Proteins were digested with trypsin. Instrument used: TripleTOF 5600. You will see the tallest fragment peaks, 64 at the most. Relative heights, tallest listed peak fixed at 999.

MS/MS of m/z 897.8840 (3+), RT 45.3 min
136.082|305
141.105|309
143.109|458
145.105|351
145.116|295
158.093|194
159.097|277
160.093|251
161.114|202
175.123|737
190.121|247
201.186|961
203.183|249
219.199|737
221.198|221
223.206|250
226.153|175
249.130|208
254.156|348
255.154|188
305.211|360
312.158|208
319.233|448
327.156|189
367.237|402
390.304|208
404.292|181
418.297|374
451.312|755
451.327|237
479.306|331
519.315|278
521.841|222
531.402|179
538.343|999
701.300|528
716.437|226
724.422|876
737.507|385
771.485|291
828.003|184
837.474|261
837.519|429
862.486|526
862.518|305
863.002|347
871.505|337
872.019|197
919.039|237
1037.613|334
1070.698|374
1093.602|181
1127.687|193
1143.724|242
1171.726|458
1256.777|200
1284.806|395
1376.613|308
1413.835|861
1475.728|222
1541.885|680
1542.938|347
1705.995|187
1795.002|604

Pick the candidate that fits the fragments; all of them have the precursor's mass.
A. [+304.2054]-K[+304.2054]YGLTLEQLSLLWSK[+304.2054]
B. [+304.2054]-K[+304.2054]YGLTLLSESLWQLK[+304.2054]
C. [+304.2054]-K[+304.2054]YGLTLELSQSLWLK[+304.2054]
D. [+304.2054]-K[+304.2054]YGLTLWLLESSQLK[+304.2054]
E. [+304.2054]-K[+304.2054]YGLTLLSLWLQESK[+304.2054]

A

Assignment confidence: 0.99
Interpreted peaks:
y1	451.312
y2	538.343
y3	724.422
y4	837.519
y6	1037.613
y6^2	519.315
b1	737.507
b3^2	479.306
b4	1070.698
b5	1171.726
b6	1284.806
b7	1413.835
b8	1541.885
b9^2	828.003
b10^2	871.505
b10-H2O^2	862.518
b10-NH3^2	863.002
b11-H2O^2	919.039
a5	1143.724
intact tag	305.211